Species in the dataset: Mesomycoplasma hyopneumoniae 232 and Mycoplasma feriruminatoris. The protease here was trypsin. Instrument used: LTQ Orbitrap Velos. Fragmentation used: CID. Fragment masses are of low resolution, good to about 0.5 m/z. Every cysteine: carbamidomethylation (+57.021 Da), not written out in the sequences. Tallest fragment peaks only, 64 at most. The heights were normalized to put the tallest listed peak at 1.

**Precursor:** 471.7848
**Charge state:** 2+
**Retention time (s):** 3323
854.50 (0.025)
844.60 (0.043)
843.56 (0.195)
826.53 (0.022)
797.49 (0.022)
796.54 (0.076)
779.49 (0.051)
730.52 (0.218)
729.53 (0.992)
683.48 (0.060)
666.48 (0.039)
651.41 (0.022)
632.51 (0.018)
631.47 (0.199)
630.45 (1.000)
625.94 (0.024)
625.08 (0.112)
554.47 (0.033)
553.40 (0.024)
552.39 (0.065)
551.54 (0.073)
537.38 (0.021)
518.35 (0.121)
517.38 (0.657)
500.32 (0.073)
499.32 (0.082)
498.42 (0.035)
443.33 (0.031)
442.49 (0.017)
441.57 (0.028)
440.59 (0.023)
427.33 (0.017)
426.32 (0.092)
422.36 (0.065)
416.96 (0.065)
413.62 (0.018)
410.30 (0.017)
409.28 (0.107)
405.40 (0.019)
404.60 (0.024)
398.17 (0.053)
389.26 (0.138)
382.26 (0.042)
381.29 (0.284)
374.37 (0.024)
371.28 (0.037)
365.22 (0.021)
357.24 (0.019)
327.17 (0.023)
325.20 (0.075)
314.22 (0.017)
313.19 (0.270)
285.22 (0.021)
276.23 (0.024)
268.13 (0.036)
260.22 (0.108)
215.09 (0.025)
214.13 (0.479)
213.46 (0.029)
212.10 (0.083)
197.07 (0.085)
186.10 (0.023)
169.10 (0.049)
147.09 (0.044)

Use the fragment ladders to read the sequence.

Neutral precursor mass: 941.555 Da, from m/z 471.7848 at charge 2+.

The y series goes from the C-terminus, and its starting value is water plus a proton (19.018):
y1 147.09: +128.07 = K/Q
y2 260.22: +113.13 = L/I
y3 389.26: +129.04 = E
y4 517.38: +128.12 = K/Q
y5 630.45: +113.07 = L/I
y6 729.53: +99.08 = V
y7 843.56: +114.03 = N
Intact peptide (MH+) less the final y ion: 99.00 = V

The b series is read from the N-terminus and starts from a proton (1.007):
b2 214.13: +213.12 = a gap that may be G + R, or N + V (this step gives no order)
b3 313.19: +99.06 = V
b4 426.32: +113.13 = L/I
b5 554.47: +128.15 = K/Q
b6 683.48: +129.01 = E
b7 796.54: +113.06 = L/I
Subtract the last b ion from the whole peptide (MH+, less water): 128.01 = K/Q

VNVIQEIK matches; calculated mass 941.555 Da. The steps do not tell L from I or K from Q, so the letters chosen there are not shown by the ladders.

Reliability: almost certain, 99%
Fragment ions: 630.45 = y5, 729.53 = y6, 517.38 = y4, 214.13 = b2, 313.19 = b3, 730.52 = y6 isotope, 631.47 = y5 isotope, 843.56 = y7, 389.26 = y3, 518.35 = y4 isotope, 260.22 = y2, 409.28 = b4-NH3, 426.32 = b4, 197.07 = b2-NH3, 499.32 = y4-H2O, 796.54 = b7, 422.36 = y7^2+, 683.48 = b6, 779.49 = b7-NH3, 147.09 = y1, 844.60 = y7 isotope, 666.48 = b6-NH3, 371.28 = y3-H2O, 554.47 = b5, 186.10 = a2, 826.53 = y7-NH3, 797.49 = b7 isotope, 537.38 = b5-NH3, 285.22 = a3, 427.33 = b4 isotope, 410.30 = b4-NH3 isotope